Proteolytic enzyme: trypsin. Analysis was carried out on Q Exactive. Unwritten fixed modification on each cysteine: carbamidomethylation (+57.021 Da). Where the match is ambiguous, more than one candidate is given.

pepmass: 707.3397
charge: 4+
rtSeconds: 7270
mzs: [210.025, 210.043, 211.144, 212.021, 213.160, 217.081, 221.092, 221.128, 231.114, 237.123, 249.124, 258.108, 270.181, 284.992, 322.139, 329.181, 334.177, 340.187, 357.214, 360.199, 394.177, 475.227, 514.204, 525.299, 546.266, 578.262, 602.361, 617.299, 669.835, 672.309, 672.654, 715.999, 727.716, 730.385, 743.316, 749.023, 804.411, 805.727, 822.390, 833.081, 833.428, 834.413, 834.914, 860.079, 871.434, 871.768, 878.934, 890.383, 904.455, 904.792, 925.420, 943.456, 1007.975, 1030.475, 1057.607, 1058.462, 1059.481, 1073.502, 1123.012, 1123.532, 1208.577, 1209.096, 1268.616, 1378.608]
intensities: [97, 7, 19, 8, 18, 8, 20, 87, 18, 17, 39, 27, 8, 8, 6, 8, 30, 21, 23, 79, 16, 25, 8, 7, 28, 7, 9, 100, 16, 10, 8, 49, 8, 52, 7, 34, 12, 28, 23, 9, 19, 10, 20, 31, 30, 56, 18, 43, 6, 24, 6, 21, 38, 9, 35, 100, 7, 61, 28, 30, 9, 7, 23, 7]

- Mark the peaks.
    360.20 y3 +GQR
  475.23 y4 +N[Deamidated]
  546.27 y5 +A
  617.30 y6 +A
  730.39 y7 +I
  822.39 y15^2+
  878.93 y16^2+ +I
  943.46 y17^2+ +E
  1007.98 y18^2+ +E
  1073.50 y19^2+ +M
  716.00 y19^3+
  749.02 y20^3+ +V
  805.73 y22^3+ +GL
  860.08 y23^3+ +Y
  249.12 b2 +FT
  231.11 b2-H2O
  394.18 b3-H2O
  221.13 a2
  213.16 int LV
  217.08 int ES
  221.09 int YG
  258.11 int AAN[Deamidated]
  270.18 int GLV
  322.14 int TYG
  334.18 int YGL

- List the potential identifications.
  FTYGLVMEEITTRDESSHIAAN[Deamidated]GQR
Chance of being right: 99%